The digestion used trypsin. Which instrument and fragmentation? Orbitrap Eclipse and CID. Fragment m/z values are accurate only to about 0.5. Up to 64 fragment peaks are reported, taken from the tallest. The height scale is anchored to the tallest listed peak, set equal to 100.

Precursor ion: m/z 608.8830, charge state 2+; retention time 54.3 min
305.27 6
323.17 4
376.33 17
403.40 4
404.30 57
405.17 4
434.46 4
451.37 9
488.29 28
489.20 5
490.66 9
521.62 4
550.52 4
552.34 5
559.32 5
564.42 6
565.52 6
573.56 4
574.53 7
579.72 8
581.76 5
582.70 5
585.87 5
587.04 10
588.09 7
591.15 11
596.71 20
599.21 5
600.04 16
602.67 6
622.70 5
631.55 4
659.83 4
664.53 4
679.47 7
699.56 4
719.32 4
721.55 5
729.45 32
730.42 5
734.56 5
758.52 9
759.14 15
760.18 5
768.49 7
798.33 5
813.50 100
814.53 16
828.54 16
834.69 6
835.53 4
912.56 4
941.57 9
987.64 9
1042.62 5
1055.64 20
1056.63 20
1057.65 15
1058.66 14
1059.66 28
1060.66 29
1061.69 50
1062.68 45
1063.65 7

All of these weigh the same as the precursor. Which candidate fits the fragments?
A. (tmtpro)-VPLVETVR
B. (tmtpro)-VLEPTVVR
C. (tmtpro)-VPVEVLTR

The answer is C.

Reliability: strong, 95%
Interpreted peaks: 488.29: y4 | 813.50: y7 | 404.30: b1 | 729.45: b4 | 828.54: b5 | 941.57: b6 | 1042.62: b7 | 376.33: a1 | 600.04: prec-H2O^2+ | 405.17: b1 iso1 | 489.20: y4 iso1 | 730.42: b4 iso1 | 814.53: y7 iso1